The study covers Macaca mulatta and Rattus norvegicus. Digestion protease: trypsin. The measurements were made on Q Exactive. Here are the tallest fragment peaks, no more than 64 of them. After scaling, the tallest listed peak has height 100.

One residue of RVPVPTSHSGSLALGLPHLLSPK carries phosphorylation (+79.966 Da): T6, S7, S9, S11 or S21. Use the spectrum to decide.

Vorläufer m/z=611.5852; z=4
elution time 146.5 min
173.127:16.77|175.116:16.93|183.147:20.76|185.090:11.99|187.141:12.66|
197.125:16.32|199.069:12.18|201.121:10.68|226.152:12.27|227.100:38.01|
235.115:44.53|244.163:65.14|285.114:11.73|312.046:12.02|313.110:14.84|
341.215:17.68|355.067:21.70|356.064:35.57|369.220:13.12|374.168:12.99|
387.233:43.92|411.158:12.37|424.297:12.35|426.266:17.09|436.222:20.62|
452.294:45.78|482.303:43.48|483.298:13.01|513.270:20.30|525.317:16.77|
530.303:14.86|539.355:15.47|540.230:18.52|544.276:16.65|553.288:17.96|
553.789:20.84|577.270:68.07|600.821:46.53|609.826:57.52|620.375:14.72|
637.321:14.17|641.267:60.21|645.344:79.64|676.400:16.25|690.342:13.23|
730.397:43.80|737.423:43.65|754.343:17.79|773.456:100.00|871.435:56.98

With the modification on S21 there is a fit to b12(2+) at 609.826, b13(2+) at 645.344 and y7 at 871.435; with it on S11 there is not. Ion(s) b12(2+) at 609.826, b13(2+) at 645.344 and y7 at 871.435: match for S21, no match for S9. Take b12(2+) at 609.826, b13(2+) at 645.344 and y7 at 871.435: this evidence fits S21 and not S7. The modification resides on S21; written in full, RVPVPTSHSGSLALGLPHLLS[+79.9663]PK.

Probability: 0.99
Fragment assignments:
- 173.127: int SL-CO
- 197.125: int VP
- 201.121: int SL
- 226.152: y2-H2O
- 235.115: int PH
- 244.163: y2
- 369.220: b7(2+)
- 387.233: y7-H3PO4(2+)
- 411.158: y3
- 424.297: a4
- 426.266: y4-H3PO4
- 436.222: y7(2+)
- 452.294: b4
- 539.355: y5-H3PO4
- 544.276: b11-H2O(2+)
- 553.288: b11(2+)
- 553.789: b11(2+)+i
- 600.821: b12-H2O(2+)
- 609.826: b12(2+)
- 637.321: y5
- 645.344: b13(2+)
- 676.400: y6-H3PO4
- 730.397: b15(2+)
- 737.423: b7
- 773.456: y7-H3PO4
- 871.435: y7